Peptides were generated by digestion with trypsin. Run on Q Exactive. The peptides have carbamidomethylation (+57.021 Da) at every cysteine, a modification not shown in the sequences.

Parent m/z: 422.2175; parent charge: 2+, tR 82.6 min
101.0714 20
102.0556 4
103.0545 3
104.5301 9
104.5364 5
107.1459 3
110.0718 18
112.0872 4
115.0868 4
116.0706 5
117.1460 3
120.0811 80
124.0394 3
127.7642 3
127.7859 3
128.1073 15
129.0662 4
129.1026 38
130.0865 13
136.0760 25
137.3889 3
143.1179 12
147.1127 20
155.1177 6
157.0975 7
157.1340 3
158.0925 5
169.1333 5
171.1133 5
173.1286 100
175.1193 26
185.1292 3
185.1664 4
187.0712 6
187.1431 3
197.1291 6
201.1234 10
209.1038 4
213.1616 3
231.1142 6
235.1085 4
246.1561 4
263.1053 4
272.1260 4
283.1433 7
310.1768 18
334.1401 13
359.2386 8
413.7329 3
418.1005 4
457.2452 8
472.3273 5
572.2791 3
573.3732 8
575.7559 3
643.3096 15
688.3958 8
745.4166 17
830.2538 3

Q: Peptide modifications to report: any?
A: None to report.

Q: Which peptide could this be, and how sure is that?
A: TVADFYK (prob. 0.99)

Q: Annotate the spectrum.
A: 120.0811 is imm. F; 129.1026 is y_1-H2O+; 130.0865 is y_1-NH3+; 136.0760 is imm. Y; 143.1179 is internal-VA-CO; 147.1127 is y_1+; 171.1133 is internal-VA; 173.1286 is a_2+; 187.0712 is internal-AD; 201.1234 is b_2+; 235.1085 is internal-DF-CO; 263.1053 is internal-DF; 310.1768 is y_2+; 334.1401 is internal-ADF; 457.2452 is y_3+; 643.3096 is y_5+